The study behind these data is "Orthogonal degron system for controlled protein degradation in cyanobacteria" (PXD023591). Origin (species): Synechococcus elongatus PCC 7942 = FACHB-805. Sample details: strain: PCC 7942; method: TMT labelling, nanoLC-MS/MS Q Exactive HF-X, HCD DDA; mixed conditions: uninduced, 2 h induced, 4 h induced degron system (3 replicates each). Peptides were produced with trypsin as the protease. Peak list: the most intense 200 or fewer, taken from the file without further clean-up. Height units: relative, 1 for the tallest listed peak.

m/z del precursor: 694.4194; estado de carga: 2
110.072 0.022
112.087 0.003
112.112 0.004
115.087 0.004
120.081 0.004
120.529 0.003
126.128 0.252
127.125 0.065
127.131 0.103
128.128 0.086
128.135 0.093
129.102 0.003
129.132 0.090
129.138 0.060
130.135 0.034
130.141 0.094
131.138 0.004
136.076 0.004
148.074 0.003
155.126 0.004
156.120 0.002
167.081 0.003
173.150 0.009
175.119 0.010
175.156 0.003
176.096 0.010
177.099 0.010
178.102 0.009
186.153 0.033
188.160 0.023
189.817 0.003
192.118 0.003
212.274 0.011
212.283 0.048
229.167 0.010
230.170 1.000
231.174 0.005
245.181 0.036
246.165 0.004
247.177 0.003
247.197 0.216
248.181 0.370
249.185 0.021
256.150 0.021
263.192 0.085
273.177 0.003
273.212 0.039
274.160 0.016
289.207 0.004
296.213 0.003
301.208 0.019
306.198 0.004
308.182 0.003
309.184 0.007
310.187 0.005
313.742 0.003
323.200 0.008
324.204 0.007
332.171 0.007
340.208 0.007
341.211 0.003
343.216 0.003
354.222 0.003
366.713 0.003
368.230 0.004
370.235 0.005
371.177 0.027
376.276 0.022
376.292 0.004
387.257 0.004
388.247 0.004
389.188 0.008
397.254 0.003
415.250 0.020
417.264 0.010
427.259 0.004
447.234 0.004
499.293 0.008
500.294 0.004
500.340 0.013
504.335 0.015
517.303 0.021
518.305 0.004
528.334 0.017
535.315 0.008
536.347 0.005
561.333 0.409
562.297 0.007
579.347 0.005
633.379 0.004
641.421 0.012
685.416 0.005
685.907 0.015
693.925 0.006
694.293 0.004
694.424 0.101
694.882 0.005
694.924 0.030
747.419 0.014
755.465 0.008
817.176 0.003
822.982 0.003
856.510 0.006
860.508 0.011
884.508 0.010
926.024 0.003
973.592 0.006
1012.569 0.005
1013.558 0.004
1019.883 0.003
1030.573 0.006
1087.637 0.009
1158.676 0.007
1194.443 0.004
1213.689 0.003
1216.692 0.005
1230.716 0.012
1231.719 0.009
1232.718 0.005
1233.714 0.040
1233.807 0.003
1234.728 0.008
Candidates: {"[TMT6plex]-ANLLNEQK[TMT6plex]": "probable"}
Chemical formula: C55[13C]8H108N14[15N]2O18 | Calculated mass: 1386.8237 Da | Bond coverage: 7 of 7 | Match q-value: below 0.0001 | Observed mass: 1386.824 Da
Explained peaks: {"376.28": "y1+", "504.34": "y2+", "633.38": "y3+", "747.42": "y4+", "860.51": "y5+", "973.59": "y6+", "1087.64": "y7+", "301.21": "b1+", "415.25": "b2+", "528.33": "b3+", "641.42": "b4+", "755.47": "b5+", "884.51": "b6+", "1012.57": "b7+", "535.32": "y7-H2O++", "273.21": "a1+", "387.26": "a2+", "500.34": "a3+", "856.51": "a6+", "685.42": "precursor-H2O++", "685.91": "precursor-NH3++", "694.42": "precursor++", "230.17": "intact tag", "126.13": "reporter", "127.13": "reporter", "127.13": "reporter", "128.13": "reporter", "128.14": "reporter", "129.13": "reporter", "129.14": "reporter", "130.14": "reporter", "130.14": "reporter", "131.14": "reporter", "231.17": "intact tag isotope", "694.92": "precursor++ isotope"}